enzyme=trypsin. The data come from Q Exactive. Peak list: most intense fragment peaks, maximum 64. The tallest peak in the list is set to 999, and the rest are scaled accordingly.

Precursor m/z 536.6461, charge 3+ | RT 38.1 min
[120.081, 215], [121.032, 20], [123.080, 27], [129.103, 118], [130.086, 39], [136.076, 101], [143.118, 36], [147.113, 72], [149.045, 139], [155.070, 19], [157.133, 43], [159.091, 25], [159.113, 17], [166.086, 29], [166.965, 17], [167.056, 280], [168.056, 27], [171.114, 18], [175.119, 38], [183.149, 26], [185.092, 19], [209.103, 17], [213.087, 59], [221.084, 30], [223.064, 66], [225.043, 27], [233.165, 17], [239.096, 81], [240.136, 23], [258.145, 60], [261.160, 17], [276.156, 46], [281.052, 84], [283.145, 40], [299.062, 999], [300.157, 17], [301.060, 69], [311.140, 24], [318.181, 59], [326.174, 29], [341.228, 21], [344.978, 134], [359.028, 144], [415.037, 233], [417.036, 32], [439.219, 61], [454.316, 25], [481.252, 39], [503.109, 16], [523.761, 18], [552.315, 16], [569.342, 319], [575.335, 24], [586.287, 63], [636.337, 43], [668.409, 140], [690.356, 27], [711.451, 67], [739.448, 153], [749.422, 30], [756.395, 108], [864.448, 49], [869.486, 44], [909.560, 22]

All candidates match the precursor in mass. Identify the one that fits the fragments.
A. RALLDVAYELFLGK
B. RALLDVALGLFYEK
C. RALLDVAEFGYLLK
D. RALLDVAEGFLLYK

It is B, RALLDVALGLFYEK. Matched b and y ions by option: 8 for A, 12 for B, 7 for C and 7 for D.

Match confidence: 99%
Peak identities:
120.081	Imm-F
129.103	y1-H2O
130.086	y1-NH3
136.076	Imm-Y
147.113	y1
258.145	y2-H2O
276.156	y2
318.181	int GLF
341.228	b3
439.219	y3
454.316	b4
552.315	b5-NH3
569.342	b5
586.287	y4
668.409	b6
711.451	a7
739.448	b7
756.395	y6
869.486	y7
909.560	b9